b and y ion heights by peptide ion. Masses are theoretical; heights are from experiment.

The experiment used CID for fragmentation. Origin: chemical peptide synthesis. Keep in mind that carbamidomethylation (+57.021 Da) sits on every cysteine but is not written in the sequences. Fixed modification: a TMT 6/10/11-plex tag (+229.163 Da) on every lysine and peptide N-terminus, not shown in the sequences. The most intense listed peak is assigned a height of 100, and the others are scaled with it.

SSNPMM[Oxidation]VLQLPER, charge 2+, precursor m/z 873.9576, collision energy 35
304.162 / 50 [y2]
401.214 / 50 [y3]
518.277 / 100 [b3]
1229.638 / 50 [y10]
1346.701 / 50 [b10]
1572.796 / 50 [b12]

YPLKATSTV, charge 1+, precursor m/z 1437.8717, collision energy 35
490.286 / 1 [b2]
603.370 / 4 [b3]
835.509 / 7 [y6]
948.593 / 2 [y7]
960.628 / 39 [b4]
1031.665 / 29 [b5]
1045.646 / 100 [y8]
1132.713 / 21 [b6]
1219.745 / 18 [b7]
1320.793 / 23 [b8]

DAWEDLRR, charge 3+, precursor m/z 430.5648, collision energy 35
175.119 / 14 [y1]
222.656 / 100 [y3^2+]
280.169 / 13 [y4^2+]
345.197 / 9 [b1]
416.234 / 6 [b2]
444.304 / 1 [y3]
473.249 / 18 [y7^2+]
558.288 / 11 [b7^2+]
559.331 / 5 [y4]
602.314 / 5 [b3]
731.356 / 5 [b4]
846.383 / 31 [b5]

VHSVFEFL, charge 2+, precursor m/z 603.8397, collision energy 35
279.170 / 18 [y2]
326.703 / 7 [b4^2+]
329.239 / 2 [b1]
400.237 / 18 [b5^2+]
408.213 / 2 [y3]
464.758 / 100 [b6^2+]
538.292 / 91 [b7^2+]
553.330 / 6 [b3]
555.281 / 8 [y4]
652.398 / 38 [b4]
654.350 / 3 [y5]
799.466 / 20 [b5]
878.441 / 1 [y7]
928.509 / 34 [b6]

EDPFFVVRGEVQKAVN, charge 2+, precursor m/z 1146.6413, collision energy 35
474.240 / 17 [b2]
788.483 / 2 [y5]
865.429 / 3 [b5]
887.551 / 3 [y6]
910.025 / 100 [y14^2+]
964.498 / 2 [b6]
967.539 / 3 [y15^2+]
995.562 / 9 [b13^2+]
1031.080 / 11 [b14^2+]
1063.566 / 3 [b7]
1073.615 / 3 [y8]
1080.615 / 17 [b15^2+]
1219.667 / 2 [b8]
1405.731 / 3 [b10]
1504.800 / 2 [b11]
1819.043 / 8 [y14]

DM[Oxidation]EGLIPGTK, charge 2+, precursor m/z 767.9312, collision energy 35
345.197 / 6 [b1]
376.276 / 6 [y1]
477.323 / 3 [y2]
492.233 / 1 [b2]
534.345 / 3 [y3]
621.275 / 7 [b3]
631.398 / 100 [y4]
678.297 / 2 [b4]
744.482 / 11 [y5]
791.381 / 14 [b5]
857.566 / 1 [y6]
904.465 / 55 [b6]
914.587 / 10 [y7]
1043.630 / 2 [y8]
1159.587 / 2 [b9]
1190.665 / 4 [y9]

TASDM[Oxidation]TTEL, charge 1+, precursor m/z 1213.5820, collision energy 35
402.255 / 6 [b2]
489.287 / 8 [b3]
604.314 / 100 [b4]
751.349 / 12 [b5]
852.397 / 16 [b6]
883.371 / 2 [y8]
953.445 / 22 [b7]
1082.487 / 84 [b8]